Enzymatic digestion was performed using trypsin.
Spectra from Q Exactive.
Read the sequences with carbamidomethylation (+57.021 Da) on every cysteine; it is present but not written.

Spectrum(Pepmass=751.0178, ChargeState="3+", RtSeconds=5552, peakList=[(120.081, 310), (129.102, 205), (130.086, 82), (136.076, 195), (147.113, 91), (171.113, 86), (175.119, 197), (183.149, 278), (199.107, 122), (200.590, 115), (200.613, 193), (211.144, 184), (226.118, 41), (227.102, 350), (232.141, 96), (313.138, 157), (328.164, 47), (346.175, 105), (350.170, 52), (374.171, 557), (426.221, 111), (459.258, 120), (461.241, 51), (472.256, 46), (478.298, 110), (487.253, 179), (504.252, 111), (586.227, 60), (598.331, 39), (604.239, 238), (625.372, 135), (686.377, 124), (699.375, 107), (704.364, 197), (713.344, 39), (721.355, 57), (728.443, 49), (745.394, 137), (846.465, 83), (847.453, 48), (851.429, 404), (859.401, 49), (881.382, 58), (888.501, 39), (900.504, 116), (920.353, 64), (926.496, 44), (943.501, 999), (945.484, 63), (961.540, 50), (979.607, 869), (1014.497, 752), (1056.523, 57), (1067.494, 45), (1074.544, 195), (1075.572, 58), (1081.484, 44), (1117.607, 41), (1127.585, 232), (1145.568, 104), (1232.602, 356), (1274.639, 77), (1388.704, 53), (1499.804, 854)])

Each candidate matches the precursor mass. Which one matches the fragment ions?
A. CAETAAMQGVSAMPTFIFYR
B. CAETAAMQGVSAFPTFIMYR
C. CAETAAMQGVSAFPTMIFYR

Candidate A, CAETAAMQGVSAMPTFIFYR. Matched b and y fragment ions: 12 for A, 7 for B and 8 for C.

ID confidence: near certain
Peak assignments:
m/z 120.081: immonium F
m/z 136.076: immonium Y
m/z 175.119: y(1)
m/z 328.164: int(PTF-H2O)
m/z 346.175: int(PTF)
m/z 459.258: int(PTFI)
m/z 472.256: y(7)^2
m/z 586.227: b(6)-H2O
m/z 598.331: y(4)
m/z 604.239: b(6)
m/z 745.394: y(5)
m/z 846.465: y(6)
m/z 920.353: b(9)
m/z 943.501: y(7)
m/z 1056.523: y(8)-H2O
m/z 1074.544: y(8)
m/z 1127.585: y(9)-H2O
m/z 1145.568: y(9)
m/z 1232.602: y(10)
m/z 1388.704: y(12)